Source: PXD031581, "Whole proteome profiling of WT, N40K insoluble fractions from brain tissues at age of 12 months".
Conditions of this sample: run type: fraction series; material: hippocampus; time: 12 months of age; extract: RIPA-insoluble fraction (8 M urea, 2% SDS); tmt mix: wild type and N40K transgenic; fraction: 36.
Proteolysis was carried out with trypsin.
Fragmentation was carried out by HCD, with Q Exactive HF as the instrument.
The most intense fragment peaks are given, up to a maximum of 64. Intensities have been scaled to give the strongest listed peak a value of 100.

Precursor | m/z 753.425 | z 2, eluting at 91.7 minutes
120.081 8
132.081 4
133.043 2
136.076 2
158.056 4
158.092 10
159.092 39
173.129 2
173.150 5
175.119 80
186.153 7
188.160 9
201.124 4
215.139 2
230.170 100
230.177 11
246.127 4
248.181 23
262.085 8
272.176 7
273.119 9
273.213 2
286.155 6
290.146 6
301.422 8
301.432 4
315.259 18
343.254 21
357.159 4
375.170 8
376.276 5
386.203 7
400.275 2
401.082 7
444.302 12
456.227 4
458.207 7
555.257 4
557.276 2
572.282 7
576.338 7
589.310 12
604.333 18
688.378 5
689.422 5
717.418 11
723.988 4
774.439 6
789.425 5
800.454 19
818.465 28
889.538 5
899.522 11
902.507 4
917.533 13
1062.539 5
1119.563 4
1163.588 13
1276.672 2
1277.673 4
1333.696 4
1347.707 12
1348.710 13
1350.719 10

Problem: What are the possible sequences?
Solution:
1. [TMT6plex]-LTC[Carbamidomethyl]LTVWLDR	99%

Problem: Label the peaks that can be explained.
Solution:
230.17,whole tag
175.12,y1
159.09,imm. W
818.47,b5
343.25,b1
800.45,b5-H2O
315.26,a1
604.33,b3
1163.59,y9
917.53,b6
444.30,b2
589.31,y4
717.42,b4
899.52,b6-H2O
158.09,y1-NH3
273.12,y2-NH3
375.17,int. TC[Carbamidomethyl]L
262.09,int. TC[Carbamidomethyl]
572.28,y4-NH3
576.34,a3
386.20,y3-NH3
290.15,y2
286.16,int. VW
789.43,y6
689.42,a4
889.54,a6
1062.54,y8
688.38,y5
357.16,int. TC[Carbamidomethyl]L-H2O
902.51,y7
201.12,int. TV
133.04,imm. C(cam)
173.13,int. TV-CO
215.14,int. LT

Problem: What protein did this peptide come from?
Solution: p21-activated protein kinase-interacting protein 1 (Pak1ip1, Q9DCE5), residues 296 to 305.